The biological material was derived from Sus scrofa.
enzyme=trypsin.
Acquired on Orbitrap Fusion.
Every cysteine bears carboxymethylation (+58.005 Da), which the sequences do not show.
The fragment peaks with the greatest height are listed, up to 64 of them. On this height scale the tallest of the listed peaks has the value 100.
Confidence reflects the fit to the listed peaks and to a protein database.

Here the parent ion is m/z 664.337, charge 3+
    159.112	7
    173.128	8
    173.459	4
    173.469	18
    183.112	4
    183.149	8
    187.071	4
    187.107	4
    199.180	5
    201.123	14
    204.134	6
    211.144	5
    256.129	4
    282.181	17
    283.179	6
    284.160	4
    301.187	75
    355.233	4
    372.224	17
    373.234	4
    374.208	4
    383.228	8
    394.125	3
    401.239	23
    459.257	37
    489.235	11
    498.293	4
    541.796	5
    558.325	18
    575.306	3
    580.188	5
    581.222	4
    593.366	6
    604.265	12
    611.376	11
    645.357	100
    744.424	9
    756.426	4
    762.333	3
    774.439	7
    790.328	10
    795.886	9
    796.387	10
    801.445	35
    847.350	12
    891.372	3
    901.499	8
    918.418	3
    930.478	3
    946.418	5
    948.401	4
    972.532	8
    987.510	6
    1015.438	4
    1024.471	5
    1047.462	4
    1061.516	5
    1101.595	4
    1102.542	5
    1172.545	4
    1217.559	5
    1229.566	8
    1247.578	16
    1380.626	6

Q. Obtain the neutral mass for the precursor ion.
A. 1989.989 Da. Working: subtract the proton mass 1.00728 from the m/z, then multiply by 3.

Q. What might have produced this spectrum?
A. VTVTPIYDDGEGVSVSAPGK
Probability correct: 0.99
Other possibilities: -

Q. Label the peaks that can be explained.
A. a2 (173.128), b2-H2O (183.112), int. PI-CO (183.149), int. GE (187.071), y2-NH3 (187.107), b2 (201.123), y2 (204.134), int. PI (211.144), int. SAP (256.129), b3-H2O (282.181), y3-NH3 (284.160), y3 (301.187), y4 (372.224), int. PIY (374.208), b4-H2O (383.228), int. YDD (394.125), b4 (401.239), y5 (459.257), int. PIYD (489.235), b5 (498.293), y6 (558.325), b6-H2O (593.366), int. PIYDD (604.265), b6 (611.376), y7 (645.357), y8 (744.424), b7-H2O (756.426), b7 (774.439), y16++ (795.886), y16++ isotope (796.387), y9 (801.445), y11 (987.510), b10 (1061.516), y12 (1102.542), b11-H2O (1172.545), y13 (1217.559), b12-H2O (1229.566), b12 (1247.578), y14 (1380.626)
Apparently also in the isolation window: LLQAGGLVIEDAK (2+), giving b3 (355.233), y5 (575.306), y9 (901.499), y10 (972.532)